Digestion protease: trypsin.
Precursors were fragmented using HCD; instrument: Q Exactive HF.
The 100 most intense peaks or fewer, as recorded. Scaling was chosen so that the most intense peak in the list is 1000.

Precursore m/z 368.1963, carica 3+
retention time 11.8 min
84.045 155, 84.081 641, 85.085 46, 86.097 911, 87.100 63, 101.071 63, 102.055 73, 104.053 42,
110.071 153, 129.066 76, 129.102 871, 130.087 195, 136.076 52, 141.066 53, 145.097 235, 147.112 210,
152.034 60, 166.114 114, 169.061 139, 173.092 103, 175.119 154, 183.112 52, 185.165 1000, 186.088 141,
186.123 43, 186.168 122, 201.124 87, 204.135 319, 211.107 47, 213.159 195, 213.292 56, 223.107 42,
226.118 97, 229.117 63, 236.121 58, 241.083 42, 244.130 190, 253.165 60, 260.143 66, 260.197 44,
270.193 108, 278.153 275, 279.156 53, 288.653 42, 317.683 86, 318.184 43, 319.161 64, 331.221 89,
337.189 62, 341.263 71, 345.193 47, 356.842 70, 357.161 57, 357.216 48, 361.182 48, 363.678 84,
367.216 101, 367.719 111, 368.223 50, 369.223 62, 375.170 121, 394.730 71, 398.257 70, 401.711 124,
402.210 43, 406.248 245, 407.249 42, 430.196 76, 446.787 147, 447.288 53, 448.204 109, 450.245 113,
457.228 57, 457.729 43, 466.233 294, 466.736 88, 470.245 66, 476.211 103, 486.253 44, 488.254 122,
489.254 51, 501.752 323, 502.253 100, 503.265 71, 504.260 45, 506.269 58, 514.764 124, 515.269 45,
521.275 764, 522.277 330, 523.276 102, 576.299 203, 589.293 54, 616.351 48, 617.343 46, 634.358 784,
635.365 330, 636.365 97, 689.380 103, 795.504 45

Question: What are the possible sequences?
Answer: GQEVIKEDGK, probability 99%

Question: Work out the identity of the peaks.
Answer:
86.10  imm(L/I)
129.10  y(1)-H2O
84.08  imm(K-NH3)
204.14  y(2)
147.11  y(1)
576.30  y(5)
130.09  y(1)-NH3
84.05  imm(E-H2O)
186.09  b(2)
169.06  b(2)-NH3
514.76  y(9)-NH3^2
450.25  y(8)-H2O^2
448.20  y(4)
689.38  y(6)
430.20  y(4)-H2O
102.06  imm(E)
394.73  y(7)^2
319.16  y(3)
87.10  imm(L/I) 13C
101.07  imm(Q)
345.19  y(6)^2
85.09  imm(K-NH3) 13C
515.27  y(9)-NH3^2 13C
486.25  internal-IKED
186.12  y(2)-H2O
288.65  y(5)^2

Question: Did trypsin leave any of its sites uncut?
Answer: 1 in total, after K6.